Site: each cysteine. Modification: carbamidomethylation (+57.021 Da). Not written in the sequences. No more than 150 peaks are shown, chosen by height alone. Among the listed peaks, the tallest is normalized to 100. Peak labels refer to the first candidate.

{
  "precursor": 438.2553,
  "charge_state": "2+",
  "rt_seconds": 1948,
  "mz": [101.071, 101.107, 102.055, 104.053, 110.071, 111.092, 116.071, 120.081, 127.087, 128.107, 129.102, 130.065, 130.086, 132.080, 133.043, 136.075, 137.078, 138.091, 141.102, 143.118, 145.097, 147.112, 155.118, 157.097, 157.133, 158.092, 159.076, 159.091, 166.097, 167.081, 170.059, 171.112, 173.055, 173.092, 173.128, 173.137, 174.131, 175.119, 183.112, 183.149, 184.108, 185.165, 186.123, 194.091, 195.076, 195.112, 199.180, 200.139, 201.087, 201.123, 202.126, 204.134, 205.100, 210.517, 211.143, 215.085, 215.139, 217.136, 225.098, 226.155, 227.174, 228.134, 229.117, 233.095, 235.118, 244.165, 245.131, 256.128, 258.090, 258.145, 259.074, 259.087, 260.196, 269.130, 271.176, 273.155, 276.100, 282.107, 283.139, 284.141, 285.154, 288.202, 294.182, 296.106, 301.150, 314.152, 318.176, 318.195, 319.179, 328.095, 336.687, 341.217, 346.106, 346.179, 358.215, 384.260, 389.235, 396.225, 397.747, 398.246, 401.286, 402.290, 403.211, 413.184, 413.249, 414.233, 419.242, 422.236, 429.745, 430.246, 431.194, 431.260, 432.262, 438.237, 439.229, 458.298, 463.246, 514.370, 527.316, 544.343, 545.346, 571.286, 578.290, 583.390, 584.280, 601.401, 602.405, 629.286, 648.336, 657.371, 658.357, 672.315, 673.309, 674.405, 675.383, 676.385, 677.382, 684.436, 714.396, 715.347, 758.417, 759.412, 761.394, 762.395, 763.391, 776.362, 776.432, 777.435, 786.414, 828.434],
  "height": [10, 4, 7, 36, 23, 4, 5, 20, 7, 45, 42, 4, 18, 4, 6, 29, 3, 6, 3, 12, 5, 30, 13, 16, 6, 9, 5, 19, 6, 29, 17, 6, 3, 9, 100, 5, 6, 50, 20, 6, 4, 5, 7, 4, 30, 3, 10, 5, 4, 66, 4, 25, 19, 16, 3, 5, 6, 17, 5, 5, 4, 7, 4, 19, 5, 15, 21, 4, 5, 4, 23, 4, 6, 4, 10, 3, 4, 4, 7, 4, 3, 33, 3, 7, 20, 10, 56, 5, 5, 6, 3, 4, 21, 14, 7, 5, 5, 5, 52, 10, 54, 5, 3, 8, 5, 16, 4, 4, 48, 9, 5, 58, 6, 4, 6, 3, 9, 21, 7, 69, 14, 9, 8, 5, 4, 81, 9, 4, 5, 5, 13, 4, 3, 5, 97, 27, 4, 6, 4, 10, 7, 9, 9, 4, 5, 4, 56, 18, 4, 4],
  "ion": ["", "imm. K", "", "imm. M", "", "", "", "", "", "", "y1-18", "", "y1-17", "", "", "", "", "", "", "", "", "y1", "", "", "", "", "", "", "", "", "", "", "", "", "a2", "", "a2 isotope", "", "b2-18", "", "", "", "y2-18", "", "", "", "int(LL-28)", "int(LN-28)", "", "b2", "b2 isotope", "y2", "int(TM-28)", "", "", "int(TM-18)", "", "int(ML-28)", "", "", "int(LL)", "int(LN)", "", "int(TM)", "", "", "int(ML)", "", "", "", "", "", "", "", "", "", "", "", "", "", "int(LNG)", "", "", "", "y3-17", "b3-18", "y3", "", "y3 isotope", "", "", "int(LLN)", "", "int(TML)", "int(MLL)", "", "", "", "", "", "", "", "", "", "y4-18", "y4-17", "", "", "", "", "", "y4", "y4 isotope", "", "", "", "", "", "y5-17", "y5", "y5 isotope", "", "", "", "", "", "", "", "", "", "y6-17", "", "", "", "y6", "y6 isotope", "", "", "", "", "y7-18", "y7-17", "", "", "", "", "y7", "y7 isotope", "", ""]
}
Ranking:
1. VTMLLNGK (very high)
Precursor mass error: +1.6 ppm
Residues the ladder does not order: none

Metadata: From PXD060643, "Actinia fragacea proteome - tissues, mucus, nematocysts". The origin of the sample is Actinia fragacea. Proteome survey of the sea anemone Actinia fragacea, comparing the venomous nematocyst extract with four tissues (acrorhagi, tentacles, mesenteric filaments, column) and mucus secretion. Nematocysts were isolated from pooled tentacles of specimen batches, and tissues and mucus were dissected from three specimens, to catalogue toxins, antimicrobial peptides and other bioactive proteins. enzyme=trypsin. The measurements were made on Q Exactive HF.